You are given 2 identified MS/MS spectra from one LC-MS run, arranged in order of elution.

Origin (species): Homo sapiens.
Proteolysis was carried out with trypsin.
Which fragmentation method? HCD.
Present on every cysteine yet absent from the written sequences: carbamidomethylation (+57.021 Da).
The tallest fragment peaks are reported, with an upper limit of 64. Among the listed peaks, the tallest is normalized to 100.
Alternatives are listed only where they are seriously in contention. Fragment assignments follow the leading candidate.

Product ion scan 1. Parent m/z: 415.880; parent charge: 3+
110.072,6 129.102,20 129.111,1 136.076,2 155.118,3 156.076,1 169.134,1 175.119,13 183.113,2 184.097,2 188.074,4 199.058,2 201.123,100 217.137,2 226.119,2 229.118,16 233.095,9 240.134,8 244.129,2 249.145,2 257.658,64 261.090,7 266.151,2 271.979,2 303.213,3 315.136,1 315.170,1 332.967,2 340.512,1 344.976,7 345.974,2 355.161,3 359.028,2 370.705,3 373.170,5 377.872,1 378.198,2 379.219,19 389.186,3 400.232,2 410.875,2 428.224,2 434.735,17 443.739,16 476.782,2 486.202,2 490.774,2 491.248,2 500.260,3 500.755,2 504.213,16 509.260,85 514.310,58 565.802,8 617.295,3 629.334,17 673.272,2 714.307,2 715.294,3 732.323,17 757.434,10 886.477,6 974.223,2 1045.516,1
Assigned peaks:
- y1, 175.119
- y2, 303.213
- y4, 514.310
- y4++, 257.658
- y5, 629.334
- y5++, 315.170
- y6, 757.434
- y6++, 379.219
- y7, 886.477
- y7++, 443.739
- y8++, 509.260
- y9++, 565.802
- b2, 229.118
- b5, 617.295
- b6, 732.323
- y3-NH3, 400.232
- y4-NH3++, 249.145
- y6-NH3++, 370.705
- y7-H2O++, 434.735
- y8-H2O++, 500.260
- b6-H2O, 714.307
- b6-NH3, 715.294
- a2, 201.123
- int ME-CO, 233.095
- int KD, 244.129
- int ME, 261.090
- int EKD-H2O, 355.161
- int EKD, 373.170
- int MEK, 389.186
- int MEKD, 504.213
Rank 1: N[+0.9840]LMEKDPNKR
Probability: 99%
PTMs: deamidation on N1
Theoretical neutral mass: 1244.6183 Da
Protein match: Calcium/calmodulin-dependent protein kinase type 1D (CAMK1D, Q8IU85)
Residues: 258-267
Order not fixed by the main ion series: P7-N8

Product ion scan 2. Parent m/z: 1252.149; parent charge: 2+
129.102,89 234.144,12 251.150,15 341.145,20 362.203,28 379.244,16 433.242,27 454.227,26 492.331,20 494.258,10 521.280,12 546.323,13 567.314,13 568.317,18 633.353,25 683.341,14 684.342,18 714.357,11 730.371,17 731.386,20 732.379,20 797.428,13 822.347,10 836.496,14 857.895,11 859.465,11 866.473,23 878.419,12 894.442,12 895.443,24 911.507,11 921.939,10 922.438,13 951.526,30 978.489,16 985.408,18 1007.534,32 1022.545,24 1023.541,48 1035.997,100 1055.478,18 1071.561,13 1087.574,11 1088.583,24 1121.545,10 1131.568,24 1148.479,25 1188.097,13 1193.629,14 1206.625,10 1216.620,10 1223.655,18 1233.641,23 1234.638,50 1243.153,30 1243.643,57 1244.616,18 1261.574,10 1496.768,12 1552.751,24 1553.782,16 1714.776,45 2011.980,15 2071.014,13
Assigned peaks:
- y3, 362.203
- y4, 433.242
- y5, 546.323
- y6, 633.353
- y10, 1007.534
- y12, 1193.629
- y16, 1552.751
- y21, 2011.980
- y23++, 1131.568
- y24++, 1188.097
- b3, 379.244
- b4, 492.331
- b8, 836.496
- b9, 951.526
- b15, 1496.768
- b22++, 1071.561
- y1-H2O, 129.102
- y11-H2O, 1088.583
- prec-H2O++, 1243.153
- prec-NH3++, 1243.643
Rank 1: KLHLGSSLDSSNASVSSSLSLASQK
Probability: 99%
PTMs: none
Theoretical neutral mass: 2502.2926 Da
Protein match: Calcium/calmodulin-dependent protein kinase type 1D (CAMK1D, Q8IU85)
Residues: 321-345
Order not fixed by the main ion series: G5-L8, S10-A13, S14-V15, S16-L19, S23-K25